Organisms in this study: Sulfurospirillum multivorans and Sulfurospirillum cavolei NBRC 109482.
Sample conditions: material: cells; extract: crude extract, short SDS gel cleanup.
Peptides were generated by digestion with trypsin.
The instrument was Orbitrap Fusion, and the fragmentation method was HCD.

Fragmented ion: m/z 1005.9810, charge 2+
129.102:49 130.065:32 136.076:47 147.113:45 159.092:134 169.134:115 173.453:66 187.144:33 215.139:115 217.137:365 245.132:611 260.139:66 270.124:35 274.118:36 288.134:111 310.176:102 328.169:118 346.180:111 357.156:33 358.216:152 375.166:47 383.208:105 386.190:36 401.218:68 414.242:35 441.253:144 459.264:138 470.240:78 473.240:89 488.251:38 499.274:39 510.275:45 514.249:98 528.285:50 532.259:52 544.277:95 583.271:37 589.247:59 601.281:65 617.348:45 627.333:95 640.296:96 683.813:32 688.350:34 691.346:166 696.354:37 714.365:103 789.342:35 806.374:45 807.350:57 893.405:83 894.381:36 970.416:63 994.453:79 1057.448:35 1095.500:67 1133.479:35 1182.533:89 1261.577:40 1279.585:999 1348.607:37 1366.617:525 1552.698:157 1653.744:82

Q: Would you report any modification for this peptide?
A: No.

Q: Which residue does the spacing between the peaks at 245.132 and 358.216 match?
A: For a gap of 113.084, the match is leucine or isoleucine (L/I), with residue mass 113.084.

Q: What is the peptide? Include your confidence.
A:
1. IMLTWSPSTTSDFAYYK (0.99)

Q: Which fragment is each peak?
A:
1279.585  y11
245.132  b2
1366.617  y12
217.137  a2
691.346  y5
1552.698  y13
358.216  b3
441.253  b4-H2O
459.264  b4
159.092  W immonium
328.169  internal-MLT-H2O
215.139  internal-LT
288.134  internal-TW
346.180  internal-MLT
383.208  internal-LTW-H2O
714.365  b6-H2O
310.176  y2
640.296  y11++
544.277  y4
627.333  b5-H2O
1182.533  y10
473.240  y3
893.405  y7
1653.744  y14
994.453  y8
401.218  internal-LTW
1095.500  y9
260.139  internal-TW-CO
589.247  internal-PSTTSD
532.259  internal-MLTW
129.102  y1-H2O
375.166  internal-TWS
136.076  Y immonium
147.113  y1
806.374  y6
1261.577  y11-H2O
488.251  internal-LTWS
1348.607  y12-H2O
274.118  internal-WS
270.124  internal-TW-H2O
789.342  y6-NH3
187.144  internal-LT-CO
357.156  internal-TWS-H2O
683.813  y12++

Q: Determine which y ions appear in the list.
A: y1, y2, y3, y4, y5, y6, y7, y8, y9, y10, y11, y12, y13 and y14.

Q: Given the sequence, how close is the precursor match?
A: With a calculated m/z of 1005.9795, the error comes to +1.5 ppm.

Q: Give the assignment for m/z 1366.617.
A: The m/z 1366.617 peak is y12, meaning the last 12 residues (SPSTTSDFAYYK), charge 1+.

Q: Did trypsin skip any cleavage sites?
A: No missed cleavages.